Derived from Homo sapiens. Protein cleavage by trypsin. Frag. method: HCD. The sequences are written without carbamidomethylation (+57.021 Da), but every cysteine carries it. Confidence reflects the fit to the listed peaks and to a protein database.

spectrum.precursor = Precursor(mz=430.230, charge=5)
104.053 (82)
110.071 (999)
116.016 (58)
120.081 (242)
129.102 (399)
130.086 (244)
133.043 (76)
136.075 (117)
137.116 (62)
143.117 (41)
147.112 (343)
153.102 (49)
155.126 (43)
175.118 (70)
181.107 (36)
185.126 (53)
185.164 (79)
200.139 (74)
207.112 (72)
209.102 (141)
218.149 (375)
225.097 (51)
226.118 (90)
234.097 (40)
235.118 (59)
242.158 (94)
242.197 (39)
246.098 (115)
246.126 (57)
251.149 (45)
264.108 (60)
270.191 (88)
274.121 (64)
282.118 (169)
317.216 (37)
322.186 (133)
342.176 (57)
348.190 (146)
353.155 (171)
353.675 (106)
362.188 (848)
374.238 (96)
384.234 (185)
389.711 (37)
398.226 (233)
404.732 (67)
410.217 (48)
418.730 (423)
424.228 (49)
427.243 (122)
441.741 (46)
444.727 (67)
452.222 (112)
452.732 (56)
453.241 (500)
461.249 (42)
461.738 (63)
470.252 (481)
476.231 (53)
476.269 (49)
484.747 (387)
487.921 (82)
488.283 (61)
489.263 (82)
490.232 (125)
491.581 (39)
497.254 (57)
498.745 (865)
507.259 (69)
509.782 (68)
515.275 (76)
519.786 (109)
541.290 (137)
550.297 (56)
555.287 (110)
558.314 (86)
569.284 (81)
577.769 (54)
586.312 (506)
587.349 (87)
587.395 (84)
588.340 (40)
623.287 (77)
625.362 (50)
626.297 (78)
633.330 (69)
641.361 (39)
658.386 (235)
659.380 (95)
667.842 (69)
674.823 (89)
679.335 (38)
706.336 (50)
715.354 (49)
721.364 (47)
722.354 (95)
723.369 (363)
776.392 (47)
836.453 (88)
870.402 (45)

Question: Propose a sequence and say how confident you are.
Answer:
  RINMAHLCIVGSHAVNGVAK, probability 0.99

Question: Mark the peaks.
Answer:
mz,ion
104.05,Imm-M
110.07,Imm-H
129.10,y1-18
130.09,y1-17
133.04,Imm-C(cam)
147.11,y1
181.11,int(AH-28)
200.14,y2-18
209.10,int(AH)
218.15,y2
225.10,int(SH)
242.20,a2
246.13,int(LC-28)
251.15,int(HL)
264.11,int(GSH-18)
270.19,b2
274.12,int(LC)
282.12,int(GSH)
317.22,y3
322.19,int(AHL)
342.18,int(AVNG)
353.16,int(GSHA)
353.68,b6-17(2+)
362.19,b6(2+)
374.24,y4
384.23,b3
389.71,y8-17(2+)
398.23,y8(2+)
410.22,b7-17(2+)
418.73,b7(2+)
441.74,y9(2+)
461.25,y10-18(2+)
461.74,y10-17(2+)
470.25,y10(2+)
488.28,y5
490.23,b8-17(2+)
497.25,b13(3+)
498.75,b8(2+)
515.28,b4
519.79,y11(2+)
555.29,b9(2+)
558.31,a5
569.28,b5-17
586.31,b5
587.35,y6
633.33,b11(2+)
641.36,y7-17
658.39,y7
667.84,b12-18(2+)
706.34,b6-17
723.37,b6
836.45,b7

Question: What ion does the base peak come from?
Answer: The signal at m/z 110.071 is annotated Imm-H: the immonium ion of histidine.

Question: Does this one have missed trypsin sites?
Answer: Uncut after R1; total 1.